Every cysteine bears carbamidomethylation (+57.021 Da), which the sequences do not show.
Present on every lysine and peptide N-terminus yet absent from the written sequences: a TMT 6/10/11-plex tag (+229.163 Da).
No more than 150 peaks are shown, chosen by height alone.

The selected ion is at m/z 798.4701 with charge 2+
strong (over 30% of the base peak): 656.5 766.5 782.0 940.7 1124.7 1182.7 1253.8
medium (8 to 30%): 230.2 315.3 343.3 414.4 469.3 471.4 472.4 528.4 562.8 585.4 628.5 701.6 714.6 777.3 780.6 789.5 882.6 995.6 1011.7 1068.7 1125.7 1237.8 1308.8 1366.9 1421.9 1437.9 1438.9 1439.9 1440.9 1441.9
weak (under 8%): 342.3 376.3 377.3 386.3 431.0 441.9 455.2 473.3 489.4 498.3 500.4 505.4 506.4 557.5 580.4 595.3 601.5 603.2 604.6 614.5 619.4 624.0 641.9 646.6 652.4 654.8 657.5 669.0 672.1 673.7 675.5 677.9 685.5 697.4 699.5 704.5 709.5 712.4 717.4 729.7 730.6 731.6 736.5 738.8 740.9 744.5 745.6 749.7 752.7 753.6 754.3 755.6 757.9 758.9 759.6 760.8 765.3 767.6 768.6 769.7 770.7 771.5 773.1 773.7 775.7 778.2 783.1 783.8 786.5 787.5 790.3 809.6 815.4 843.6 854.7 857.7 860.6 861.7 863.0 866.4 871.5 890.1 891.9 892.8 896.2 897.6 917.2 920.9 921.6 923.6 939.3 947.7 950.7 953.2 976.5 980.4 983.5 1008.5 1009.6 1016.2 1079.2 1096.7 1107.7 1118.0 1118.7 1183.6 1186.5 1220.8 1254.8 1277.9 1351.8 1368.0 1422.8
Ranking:
  IAGGGAPEIELALR [secure, 99%]
Formula: C68[13C]4H123N18[15N]O21; Monoisotopic mass: 1594.9245 Da; Error: +0.7 ppm; Explained intensity: 54%; Protein's organism: Homo sapiens; Peptide ends: one end was not made by the enzyme; Order not fixed by the main ion series: none
Ions assigned: y4+ (472.4), y5+ (601.5), y6+ (714.6), y7+ (843.6), y8+ (940.7), y9+ (1011.7), y10+ (1068.7), y11+ (1125.7), y12+ (1182.7), y13+ (1253.8), b1+ (343.3), b2+ (414.4), b3+ (471.4), b4+ (528.4), b5+ (585.4), b6+ (656.5), b7+ (753.6), b8+ (882.6), b9+ (995.6), b10+ (1124.7), b11+ (1237.8), b12+ (1308.8), b13+ (1421.9), y3-NH3+ (342.3), y8-NH3+ (923.6), a1+ (315.3), a2+ (386.3), a5+ (557.5), a6+ (628.5), a10+ (1096.7), precursor-H2O++ (789.5), y4+ 13C (473.3), b6+ 13C (657.5), y12+ 13C (1183.6), y13+ 13C (1254.8), b13+ 13C (1422.8)

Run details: Origin (species): Homo sapiens. Proteolytic enzyme: trypsin. MS/MS on Orbitrap Fusion Lumos, fragmentation by CID. Fragment tolerance: 0.5 m/z.